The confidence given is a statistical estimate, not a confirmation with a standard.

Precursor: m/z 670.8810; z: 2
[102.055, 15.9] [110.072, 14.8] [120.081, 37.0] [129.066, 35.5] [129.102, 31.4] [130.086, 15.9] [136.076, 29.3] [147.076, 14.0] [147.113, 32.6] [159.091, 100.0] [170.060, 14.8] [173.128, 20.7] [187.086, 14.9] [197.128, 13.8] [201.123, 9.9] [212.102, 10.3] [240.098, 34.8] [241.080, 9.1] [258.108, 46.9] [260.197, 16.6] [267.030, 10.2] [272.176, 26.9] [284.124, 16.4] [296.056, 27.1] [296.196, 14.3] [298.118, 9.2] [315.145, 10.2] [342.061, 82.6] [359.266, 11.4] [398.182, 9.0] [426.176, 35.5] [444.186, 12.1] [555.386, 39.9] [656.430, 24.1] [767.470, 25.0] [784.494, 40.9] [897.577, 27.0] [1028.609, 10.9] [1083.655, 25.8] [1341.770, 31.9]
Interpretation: EQWIQTPVVLK - high, 99%
Molecular formula: C63H101N15O17
Cleavages seen: 8 of 10
Protein: nucleoside diphosphate phosphatase (entpd5a, E7F8A7)
Taxon: Danio rerio
Identified fragments: 159.091 = immonium W, 258.108 = b2, 784.494 = y7, 555.386 = y5, 426.176 = b3-H2O, 240.098 = b2-H2O, 147.113 = y1, 129.102 = y1-H2O, 897.577 = y8, 1083.655 = y9, 767.470 = y7-NH3, 656.430 = y6, 260.197 = y2, 102.055 = a1, 130.086 = y1-NH3, 296.196 = internal PVV, 197.128 = internal PV, 444.186 = b3, 359.266 = y3, 315.145 = internal QW, 241.080 = b2-NH3

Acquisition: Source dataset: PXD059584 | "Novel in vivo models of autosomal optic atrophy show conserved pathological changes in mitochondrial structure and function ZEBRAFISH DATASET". Taxonomy: Danio rerio. Conditions of this sample: material: larval heads. The enzyme used for digestion was trypsin. Instrument of acquisition: Q Exactive. Fragments with a clear isotope pattern were recalculated as singly charged ions.